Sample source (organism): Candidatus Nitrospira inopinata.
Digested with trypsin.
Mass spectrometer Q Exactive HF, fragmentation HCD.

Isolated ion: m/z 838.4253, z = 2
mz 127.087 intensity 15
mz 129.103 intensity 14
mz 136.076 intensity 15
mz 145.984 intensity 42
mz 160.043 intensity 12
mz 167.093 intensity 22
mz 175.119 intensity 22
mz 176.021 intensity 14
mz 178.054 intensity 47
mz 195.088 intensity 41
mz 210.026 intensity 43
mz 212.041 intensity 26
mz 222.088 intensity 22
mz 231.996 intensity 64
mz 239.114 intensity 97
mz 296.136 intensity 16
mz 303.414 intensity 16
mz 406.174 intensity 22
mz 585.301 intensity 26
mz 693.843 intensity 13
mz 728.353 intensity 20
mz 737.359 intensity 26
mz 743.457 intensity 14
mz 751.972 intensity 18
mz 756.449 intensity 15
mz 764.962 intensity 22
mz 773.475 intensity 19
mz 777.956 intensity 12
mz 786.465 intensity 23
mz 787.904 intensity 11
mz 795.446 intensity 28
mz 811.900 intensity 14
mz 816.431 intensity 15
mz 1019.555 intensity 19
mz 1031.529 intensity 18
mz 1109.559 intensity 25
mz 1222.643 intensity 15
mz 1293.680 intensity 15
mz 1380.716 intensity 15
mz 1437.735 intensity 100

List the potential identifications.
THGSALFTRGETQSLA - confident

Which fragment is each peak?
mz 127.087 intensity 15 [?]
mz 129.103 intensity 14 [?]
mz 136.076 intensity 15 [?]
mz 145.984 intensity 42 [?]
mz 160.043 intensity 12 [?]
mz 167.093 intensity 22 [?]
mz 175.119 intensity 22 [?]
mz 176.021 intensity 14 [?]
mz 178.054 intensity 47 [?]
mz 195.088 intensity 41 [?]
mz 210.026 intensity 43 [?]
mz 212.041 intensity 26 [?]
mz 222.088 intensity 22 [?]
mz 231.996 intensity 64 [?]
mz 239.114 intensity 97 [b2]
mz 296.136 intensity 16 [b3]
mz 303.414 intensity 16 [?]
mz 406.174 intensity 22 [?]
mz 585.301 intensity 26 [?]
mz 693.843 intensity 13 [b13^2]
mz 728.353 intensity 20 [b14-H2O^2]
mz 737.359 intensity 26 [b14^2]
mz 743.457 intensity 14 [?]
mz 751.972 intensity 18 [?]
mz 756.449 intensity 15 [?]
mz 764.962 intensity 22 [?]
mz 773.475 intensity 19 [?]
mz 777.956 intensity 12 [?]
mz 786.465 intensity 23 [?]
mz 787.904 intensity 11 [y15^2]
mz 795.446 intensity 28 [?]
mz 811.900 intensity 14 [?]
mz 816.431 intensity 15 [?]
mz 1019.555 intensity 19 [?]
mz 1031.529 intensity 18 [?]
mz 1109.559 intensity 25 [y10]
mz 1222.643 intensity 15 [y11]
mz 1293.680 intensity 15 [y12]
mz 1380.716 intensity 15 [y13]
mz 1437.735 intensity 100 [y14]